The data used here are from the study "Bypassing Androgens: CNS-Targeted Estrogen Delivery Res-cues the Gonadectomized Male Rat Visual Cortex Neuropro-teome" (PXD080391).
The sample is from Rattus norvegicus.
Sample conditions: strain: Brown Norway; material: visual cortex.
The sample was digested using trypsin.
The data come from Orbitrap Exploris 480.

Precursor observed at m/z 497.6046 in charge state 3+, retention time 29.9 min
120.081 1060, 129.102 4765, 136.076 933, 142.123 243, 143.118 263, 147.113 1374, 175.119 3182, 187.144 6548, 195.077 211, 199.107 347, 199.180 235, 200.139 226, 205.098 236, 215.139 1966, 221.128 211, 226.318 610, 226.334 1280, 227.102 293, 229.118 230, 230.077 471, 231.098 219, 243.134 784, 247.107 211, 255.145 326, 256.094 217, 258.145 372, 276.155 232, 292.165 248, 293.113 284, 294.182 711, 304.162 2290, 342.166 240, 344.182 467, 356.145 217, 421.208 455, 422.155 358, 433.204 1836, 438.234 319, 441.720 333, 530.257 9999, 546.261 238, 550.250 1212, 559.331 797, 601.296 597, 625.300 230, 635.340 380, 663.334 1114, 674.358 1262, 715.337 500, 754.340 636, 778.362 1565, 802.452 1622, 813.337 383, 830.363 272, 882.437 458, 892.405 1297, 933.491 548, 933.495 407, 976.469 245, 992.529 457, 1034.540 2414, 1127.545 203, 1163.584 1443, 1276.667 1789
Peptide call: TIIETMKDQQKR
Assignment confidence: very high
Formula: C62H111N19O21S; Cleavages seen: 8 of 11; Source protein: SH3 domain-containing kinase-binding protein 1 (Sh3kbp1, Q925Q9); Protein positions: 665-676; Taxon: Rattus norvegicus; Neutral mass: 1489.792 Da; Order taken from the database: T1-I2, Q9-K11
Fragment ions:
175.119,y1
187.144,a2
215.139,b2
344.182,internal IET
559.331,y4
674.358,y5
802.452,y6
933.495,y7
1034.540,y8
1163.584,y9
1276.667,y10